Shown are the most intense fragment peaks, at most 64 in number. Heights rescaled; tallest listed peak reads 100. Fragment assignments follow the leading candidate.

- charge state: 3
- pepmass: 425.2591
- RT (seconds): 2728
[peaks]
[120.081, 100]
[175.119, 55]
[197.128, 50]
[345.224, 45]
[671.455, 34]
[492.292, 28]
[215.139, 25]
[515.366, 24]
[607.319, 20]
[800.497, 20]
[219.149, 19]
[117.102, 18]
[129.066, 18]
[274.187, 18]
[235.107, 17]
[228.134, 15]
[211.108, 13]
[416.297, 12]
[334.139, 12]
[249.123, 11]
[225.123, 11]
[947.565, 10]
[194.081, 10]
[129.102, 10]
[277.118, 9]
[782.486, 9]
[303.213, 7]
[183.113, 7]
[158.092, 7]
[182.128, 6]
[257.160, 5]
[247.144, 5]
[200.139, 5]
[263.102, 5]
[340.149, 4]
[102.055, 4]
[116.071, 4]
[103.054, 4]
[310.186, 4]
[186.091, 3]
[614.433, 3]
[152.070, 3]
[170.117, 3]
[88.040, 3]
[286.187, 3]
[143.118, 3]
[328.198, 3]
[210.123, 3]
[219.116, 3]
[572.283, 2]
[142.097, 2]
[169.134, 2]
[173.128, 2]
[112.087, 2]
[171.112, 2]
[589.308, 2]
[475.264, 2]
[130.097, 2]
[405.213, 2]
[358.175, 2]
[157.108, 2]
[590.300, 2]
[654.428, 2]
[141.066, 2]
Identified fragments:
175.12: y1 +R
303.21: y2 +K
416.30: y3 +I
515.37: y4 +V
614.43: y5 +V
671.46: y6 +G
800.50: y7 +E
947.57: y8 +F
228.13: b2 +VQ
157.11: y1-H2O
158.09: y1-NH3
286.19: y2-NH3
654.43: y6-NH3
782.49: y7-H2O
210.12: b2-H2O
211.11: b2-NH3
200.14: a2
219.15: internal VF-CO
247.14: internal VF
249.12: internal FE-CO
277.12: internal FE
334.14: internal FEG
102.06: E immonium
112.09: R-NH3 immonium
120.08: F immonium
Suggested sequence: VQVFEGVVIKR
Chance of being right: 0.99
Formula: C59H100N16O15
Monoisotopic mass: 1272.7554 Da
Intensity explained: 52%
Protein's organism: Priestia megaterium
Neutral mass: 1272.755 Da

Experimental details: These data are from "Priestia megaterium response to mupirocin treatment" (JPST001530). The biological material was derived from Priestia megaterium NBRC 15308 = ATCC 14581. Proteins were digested with trypsin. For these measurements the instrument was Q Exactive.